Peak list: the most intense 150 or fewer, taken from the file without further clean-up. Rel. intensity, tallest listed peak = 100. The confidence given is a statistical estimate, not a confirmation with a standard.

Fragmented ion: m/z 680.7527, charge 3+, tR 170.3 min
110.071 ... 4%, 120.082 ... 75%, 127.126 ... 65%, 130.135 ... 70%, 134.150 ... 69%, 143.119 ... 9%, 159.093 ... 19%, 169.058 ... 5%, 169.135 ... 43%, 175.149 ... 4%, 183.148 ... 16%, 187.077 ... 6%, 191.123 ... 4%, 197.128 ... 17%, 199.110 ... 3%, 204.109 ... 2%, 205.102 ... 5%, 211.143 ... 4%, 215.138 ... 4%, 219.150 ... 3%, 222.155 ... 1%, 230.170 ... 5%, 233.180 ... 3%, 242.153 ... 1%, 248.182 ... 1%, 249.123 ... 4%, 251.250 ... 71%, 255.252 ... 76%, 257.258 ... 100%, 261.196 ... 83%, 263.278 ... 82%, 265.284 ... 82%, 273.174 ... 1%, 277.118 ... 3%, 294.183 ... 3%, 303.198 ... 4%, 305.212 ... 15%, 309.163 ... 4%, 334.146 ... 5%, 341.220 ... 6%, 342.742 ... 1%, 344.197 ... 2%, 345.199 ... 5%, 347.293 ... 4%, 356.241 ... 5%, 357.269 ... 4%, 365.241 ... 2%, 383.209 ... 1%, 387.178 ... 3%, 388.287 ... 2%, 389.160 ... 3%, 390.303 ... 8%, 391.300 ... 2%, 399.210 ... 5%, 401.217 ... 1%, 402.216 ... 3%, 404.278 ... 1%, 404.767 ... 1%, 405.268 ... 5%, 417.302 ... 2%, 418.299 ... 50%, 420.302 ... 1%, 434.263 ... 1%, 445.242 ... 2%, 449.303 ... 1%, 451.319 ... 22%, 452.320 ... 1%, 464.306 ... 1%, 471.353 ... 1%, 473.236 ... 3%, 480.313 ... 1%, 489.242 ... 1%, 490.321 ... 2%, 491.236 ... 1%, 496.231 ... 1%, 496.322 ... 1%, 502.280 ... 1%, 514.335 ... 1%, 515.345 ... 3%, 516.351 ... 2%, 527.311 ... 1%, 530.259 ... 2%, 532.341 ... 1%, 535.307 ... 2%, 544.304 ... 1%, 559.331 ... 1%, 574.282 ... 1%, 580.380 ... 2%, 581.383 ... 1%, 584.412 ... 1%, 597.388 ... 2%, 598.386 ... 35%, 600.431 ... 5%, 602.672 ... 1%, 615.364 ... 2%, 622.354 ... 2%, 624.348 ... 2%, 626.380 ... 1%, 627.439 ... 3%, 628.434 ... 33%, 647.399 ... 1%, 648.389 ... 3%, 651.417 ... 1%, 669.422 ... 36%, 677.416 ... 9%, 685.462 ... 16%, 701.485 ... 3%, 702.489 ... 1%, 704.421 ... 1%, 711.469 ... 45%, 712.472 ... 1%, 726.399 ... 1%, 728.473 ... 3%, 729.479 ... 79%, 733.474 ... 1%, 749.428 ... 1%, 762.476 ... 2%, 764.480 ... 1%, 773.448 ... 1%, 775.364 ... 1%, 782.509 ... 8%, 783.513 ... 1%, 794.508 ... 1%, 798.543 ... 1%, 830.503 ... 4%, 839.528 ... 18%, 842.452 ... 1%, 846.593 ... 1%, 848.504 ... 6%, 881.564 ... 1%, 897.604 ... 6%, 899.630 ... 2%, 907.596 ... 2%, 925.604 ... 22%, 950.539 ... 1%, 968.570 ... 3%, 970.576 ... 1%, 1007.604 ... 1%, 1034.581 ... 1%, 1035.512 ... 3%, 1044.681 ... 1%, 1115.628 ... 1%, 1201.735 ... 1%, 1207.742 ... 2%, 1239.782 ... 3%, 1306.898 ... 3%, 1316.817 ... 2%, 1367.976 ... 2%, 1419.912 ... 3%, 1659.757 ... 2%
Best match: (tmtpro)-LPLTPVFEGLAFK(tmtpro), 99%
Mods: a TMTpro tag on the N-terminus and a TMTpro tag on K13
Molecular formula: C87[13C]14H160N16[15N]4O23
Calculated monoisotopic mass: 2039.2316 Da
Neutral mass: 2039.236 Da
Residues the ladder does not order: P5-V6
Explained peaks:
451.32,y1
598.39,y2
669.42,y3
782.51,y4
839.53,y5
968.57,y6
1115.63,y7
418.30,b1
515.35,b2
628.43,b3
729.48,b4
925.60,b6
580.38,y2-18
651.42,y3-18
711.47,b4-18
907.60,b6-18
390.30,a1
600.43,a3
701.49,a4
897.60,a6
344.20,int PVF
445.24,int TPVF
473.24,int PVFE
530.26,int PVFEG
120.08,imm. F
305.21,tag ion
127.13,reporter ion
130.14,reporter ion
134.15,reporter ion
452.32,y1 13C
516.35,b2 13C
581.38,y2-18 13C
702.49,a4 13C
712.47,b4-18 13C
783.51,y4 13C

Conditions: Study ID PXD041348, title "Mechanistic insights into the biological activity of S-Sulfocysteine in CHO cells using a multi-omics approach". Sample from Cricetulus griseus. The sample: run type: fraction series; strain: CHO-K1 GS; material: cells; extract: tryptic peptides, high pH reversed-phase fraction; fraction: fraction 4. Peptides were produced with trypsin as the protease. Instrument | timsTOF Pro.